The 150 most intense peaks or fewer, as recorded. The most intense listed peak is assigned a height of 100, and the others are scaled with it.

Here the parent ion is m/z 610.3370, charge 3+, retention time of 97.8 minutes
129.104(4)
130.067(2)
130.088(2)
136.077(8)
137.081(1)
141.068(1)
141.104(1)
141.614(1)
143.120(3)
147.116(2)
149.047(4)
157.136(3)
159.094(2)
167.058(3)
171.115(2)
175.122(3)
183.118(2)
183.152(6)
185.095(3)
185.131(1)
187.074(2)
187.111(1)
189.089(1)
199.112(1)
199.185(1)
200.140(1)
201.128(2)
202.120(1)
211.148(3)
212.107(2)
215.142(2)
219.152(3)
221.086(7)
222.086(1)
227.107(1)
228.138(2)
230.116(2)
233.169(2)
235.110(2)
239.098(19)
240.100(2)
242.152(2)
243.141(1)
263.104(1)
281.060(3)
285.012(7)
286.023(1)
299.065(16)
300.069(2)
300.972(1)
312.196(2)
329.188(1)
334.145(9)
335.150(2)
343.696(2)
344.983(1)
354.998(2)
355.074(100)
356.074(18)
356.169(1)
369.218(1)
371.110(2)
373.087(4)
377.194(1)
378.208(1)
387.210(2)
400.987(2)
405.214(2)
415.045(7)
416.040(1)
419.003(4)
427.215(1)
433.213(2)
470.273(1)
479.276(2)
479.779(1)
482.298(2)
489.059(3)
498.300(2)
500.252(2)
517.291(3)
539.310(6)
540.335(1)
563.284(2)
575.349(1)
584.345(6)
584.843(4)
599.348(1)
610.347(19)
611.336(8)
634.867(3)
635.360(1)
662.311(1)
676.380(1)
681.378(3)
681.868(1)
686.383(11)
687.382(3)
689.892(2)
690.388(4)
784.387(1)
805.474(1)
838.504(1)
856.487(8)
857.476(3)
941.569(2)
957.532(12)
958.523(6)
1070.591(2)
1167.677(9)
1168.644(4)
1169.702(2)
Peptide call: ADFVQTPITGIFGGHIR
Reliability: 99%
Modified residues: none
Chemical formula: C84H129N23O23
Theoretical neutral mass: 1827.9632 Da
Precursor error: +14.2 ppm
Intensity explained: 22%
Species: Homo sapiens
Peptide ends: one end was not made by the enzyme
Peaks accounted for: y1 = 175.122, b2 = 187.074, int(TPI) = 312.196, int(VQT) = 329.188, b3 = 334.145, b3 M+1 = 335.150, y6(2+) = 343.696, int(PITG) = 369.218, b4 = 433.213, y9-H2O(2+) = 470.273, y9(2+) = 479.276, y9(2+) M+1 = 479.779, y4 = 482.298, y5 = 539.310, y11-H2O(2+) = 575.349, y11(2+) = 584.345, y11(2+) M+1 = 584.843, y12(2+) = 634.867, b6 = 662.311, y6 = 686.383, y6 M+1 = 687.382, y13-H2O(2+) = 689.892, y13-NH3(2+) = 690.388, y8 = 856.487, y9 = 957.532, y11 = 1167.677

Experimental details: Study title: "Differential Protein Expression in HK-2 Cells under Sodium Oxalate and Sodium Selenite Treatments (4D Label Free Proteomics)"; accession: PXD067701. In terms of species, the sample is from Homo sapiens. Enzyme: trypsin. Which instrument and fragmentation? Q Exactive and HCD.